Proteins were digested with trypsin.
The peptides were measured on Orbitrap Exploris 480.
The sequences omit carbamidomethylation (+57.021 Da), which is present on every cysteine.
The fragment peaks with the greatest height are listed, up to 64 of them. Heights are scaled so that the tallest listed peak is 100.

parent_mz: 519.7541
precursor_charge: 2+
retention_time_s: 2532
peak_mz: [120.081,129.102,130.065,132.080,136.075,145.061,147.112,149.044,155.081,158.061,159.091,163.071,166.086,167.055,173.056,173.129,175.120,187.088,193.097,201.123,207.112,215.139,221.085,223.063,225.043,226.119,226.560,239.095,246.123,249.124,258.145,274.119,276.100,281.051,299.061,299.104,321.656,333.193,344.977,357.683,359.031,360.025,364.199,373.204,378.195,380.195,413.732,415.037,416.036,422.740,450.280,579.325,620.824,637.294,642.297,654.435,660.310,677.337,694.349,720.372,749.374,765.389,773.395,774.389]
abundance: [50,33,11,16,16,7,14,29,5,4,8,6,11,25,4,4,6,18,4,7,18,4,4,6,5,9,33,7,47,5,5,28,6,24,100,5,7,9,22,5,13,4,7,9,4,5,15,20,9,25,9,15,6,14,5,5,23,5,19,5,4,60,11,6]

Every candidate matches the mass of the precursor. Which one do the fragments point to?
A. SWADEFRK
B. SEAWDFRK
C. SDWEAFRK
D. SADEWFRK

The answer is SWADEFRK, option A. Matched b and y ions stand at 6 for A, 2 for B, 2 for C and 2 for D.

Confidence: 99%
Peaks accounted for: 147.112 (y1), 450.280 (y3), 579.325 (y4), 694.349 (y5), 765.389 (y6), 274.119 (b2), 129.102 (y1-18), 246.123 (a2), 120.081 (Imm-F), 159.091 (Imm-W)